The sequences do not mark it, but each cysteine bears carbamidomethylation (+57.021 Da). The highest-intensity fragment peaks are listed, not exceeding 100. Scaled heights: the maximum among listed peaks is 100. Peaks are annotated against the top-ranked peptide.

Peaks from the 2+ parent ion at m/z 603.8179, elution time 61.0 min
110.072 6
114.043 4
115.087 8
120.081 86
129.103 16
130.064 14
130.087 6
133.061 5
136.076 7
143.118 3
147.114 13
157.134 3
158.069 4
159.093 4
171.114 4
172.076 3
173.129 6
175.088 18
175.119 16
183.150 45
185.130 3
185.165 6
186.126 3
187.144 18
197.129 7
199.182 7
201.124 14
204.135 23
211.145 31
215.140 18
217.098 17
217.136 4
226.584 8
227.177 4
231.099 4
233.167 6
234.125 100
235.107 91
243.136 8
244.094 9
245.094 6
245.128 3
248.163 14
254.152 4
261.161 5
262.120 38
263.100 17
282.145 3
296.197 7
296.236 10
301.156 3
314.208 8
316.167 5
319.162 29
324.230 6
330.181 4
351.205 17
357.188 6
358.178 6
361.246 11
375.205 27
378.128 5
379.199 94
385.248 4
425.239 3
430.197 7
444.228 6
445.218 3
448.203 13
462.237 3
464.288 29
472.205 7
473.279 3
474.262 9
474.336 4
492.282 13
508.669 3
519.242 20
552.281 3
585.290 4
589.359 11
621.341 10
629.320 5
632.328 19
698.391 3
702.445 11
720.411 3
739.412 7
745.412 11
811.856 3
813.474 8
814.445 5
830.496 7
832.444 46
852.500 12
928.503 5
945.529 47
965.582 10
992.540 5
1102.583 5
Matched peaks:
* 147.11 = y1 +K
* 204.14 = y2 +G
* 319.16 = y3 +N(deam)
* 448.20 = y4 +E
* 519.24 = y5 +A
* 632.33 = y6 +L
* 745.41 = y7 +L
* 832.44 = y8 +S
* 945.53 = y9 +L
* 262.12 = b2 +NF
* 375.21 = b3 +L
* 462.24 = b4 +S
* 129.10 = y1-H2O
* 130.09 = y1-NH3
* 186.13 = y2-H2O
* 430.20 = y4-H2O
* 928.50 = y9-NH3
* 245.09 = b2-NH3
* 358.18 = b3-NH3
* 444.23 = b4-H2O
* 234.13 = a2
* 296.20 = internal-LSL-H2O
* 314.21 = internal-LSL
* 385.25 = internal-SLLA
* 120.08 = imm F
Best match: NFLSLLAEN(deam)GK
Estimated probability: 0.90
PTMs: deamidation on N9
Formula: C54H87N13O18
Calculated monoisotopic mass: 1205.6292 Da
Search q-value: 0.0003
Precursor neutral mass: 1205.621 Da
Order not shown by the fragments: N1-F2

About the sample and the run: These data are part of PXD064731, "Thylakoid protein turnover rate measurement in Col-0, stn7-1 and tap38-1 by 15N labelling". Biological source: Arabidopsis thaliana. Sample details: strain: Col-0; genotype: wild type; treatment: 15N metabolic labelling. Enzyme used for proteolysis: trypsin. For these measurements the instrument was Orbitrap Exploris 240 and fragmentation was done by HCD.